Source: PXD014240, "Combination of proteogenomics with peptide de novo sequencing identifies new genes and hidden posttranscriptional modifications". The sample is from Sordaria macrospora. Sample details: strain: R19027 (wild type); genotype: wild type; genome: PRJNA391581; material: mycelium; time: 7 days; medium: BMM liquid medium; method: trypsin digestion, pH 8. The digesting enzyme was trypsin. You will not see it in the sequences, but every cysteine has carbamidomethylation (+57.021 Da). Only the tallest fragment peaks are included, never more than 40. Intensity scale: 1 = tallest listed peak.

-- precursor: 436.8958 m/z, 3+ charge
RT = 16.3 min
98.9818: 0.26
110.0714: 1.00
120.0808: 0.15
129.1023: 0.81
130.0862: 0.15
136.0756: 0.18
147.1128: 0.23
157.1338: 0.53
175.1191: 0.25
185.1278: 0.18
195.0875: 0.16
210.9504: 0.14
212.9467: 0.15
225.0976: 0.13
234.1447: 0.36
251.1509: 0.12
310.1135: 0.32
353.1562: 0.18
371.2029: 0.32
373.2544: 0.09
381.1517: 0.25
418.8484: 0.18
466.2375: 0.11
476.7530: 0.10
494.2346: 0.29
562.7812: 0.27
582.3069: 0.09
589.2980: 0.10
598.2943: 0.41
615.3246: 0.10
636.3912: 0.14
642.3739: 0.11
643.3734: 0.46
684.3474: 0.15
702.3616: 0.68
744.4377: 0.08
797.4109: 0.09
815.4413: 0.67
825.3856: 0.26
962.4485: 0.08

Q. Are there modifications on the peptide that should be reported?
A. No, nothing to report.

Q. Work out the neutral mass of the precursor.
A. From (m/z − 1.00728) × 3 we get 1307.666 Da.

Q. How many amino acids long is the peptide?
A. Number of residues: 12.

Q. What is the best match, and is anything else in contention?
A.
1) LADGHLSMIHSK - secure

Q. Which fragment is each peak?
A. 110.0714 Imm-H, 129.1023 y1-H2O, 130.0862 y1-NH3, 147.1128 y1, 157.1338 a2, 185.1278 b2, 195.0875 int(GH), 225.0976 int(HS), 234.1447 y2, 251.1509 int(HL), 310.1135 int(DGH), 371.2029 y3, 381.1517 int(ADGH), 466.2375 a5, 476.7530 y8^2, 494.2346 b5, 562.7812 y10^2, 589.2980 b6-H2O, 598.2943 y11^2, 615.3246 y5, 684.3474 y6-H2O, 702.3616 y6, 815.4413 y7, 825.3856 b8

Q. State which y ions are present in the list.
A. y1, y2, y3, y5, y6, y7, y8, y10 and y11.

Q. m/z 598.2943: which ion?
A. m/z 598.2943, ion y11^2, the last 11 residues (ADGHLSMIHSK), charge 2+.

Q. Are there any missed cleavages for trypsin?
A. Count: 0.

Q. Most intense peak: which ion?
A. m/z 110.0714 is labelled Imm-H, which refers to the immonium ion of histidine.